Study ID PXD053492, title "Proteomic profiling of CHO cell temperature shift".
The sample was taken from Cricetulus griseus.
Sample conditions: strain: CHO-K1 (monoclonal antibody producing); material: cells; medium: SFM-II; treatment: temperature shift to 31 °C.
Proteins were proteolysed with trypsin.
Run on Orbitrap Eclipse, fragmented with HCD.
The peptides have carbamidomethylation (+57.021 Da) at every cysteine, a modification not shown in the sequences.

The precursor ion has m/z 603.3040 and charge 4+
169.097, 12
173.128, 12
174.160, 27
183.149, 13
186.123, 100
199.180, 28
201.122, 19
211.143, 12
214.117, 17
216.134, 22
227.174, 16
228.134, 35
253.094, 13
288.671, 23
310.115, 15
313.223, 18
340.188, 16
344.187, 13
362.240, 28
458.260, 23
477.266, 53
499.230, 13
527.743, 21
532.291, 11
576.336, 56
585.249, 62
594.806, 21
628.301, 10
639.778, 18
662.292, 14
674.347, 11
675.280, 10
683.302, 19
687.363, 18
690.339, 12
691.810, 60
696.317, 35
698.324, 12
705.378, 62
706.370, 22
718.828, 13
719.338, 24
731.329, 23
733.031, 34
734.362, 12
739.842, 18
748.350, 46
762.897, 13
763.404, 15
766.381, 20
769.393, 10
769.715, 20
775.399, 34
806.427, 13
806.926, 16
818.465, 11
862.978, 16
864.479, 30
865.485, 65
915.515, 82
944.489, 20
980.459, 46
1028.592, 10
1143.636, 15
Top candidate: NVDGHYISPFHDIPLEVDSKK - 0.99
Molecular formula: C109H164N28O34
Theoretical neutral mass: 2409.1965 Da
Mass error: -4.0 ppm
Backbone bonds with an ion: 13 of 20
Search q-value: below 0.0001
Protein match: inorganic diphosphatase (LOC100756805, A0A8C2M1F1)
Precursor neutral mass: 2409.187 Da
Order not shown by the fragments: N1-V2, D3-H5, P9-H11, S19-K21
Interpreted peaks:
m/z 173.13: int IS-CO
m/z 183.15: int IP-CO
m/z 186.12: a2
m/z 201.12: int IS
m/z 211.14: int IP
m/z 214.12: b2
m/z 216.13: int SK
m/z 253.09: int HD
m/z 288.67: y5++
m/z 310.12: int DGH
m/z 340.19: int PLE
m/z 344.19: y6-H2O++
m/z 362.24: y3
m/z 458.26: y8++
m/z 477.27: y4
m/z 499.23: b13+++
m/z 576.34: y5
m/z 683.30: b12-NH3++
m/z 687.36: y6-H2O
m/z 691.81: b12++
m/z 705.38: y6
m/z 733.03: y19+++
m/z 739.84: b13-NH3++
m/z 748.35: b13++
m/z 762.90: y13++
m/z 763.40: y13++ 13C
m/z 806.43: y14++
m/z 806.93: y14++ 13C
m/z 818.47: y7
m/z 862.98: y15++
m/z 915.52: y8
m/z 944.49: y16++
m/z 1028.59: y9
m/z 1143.64: y10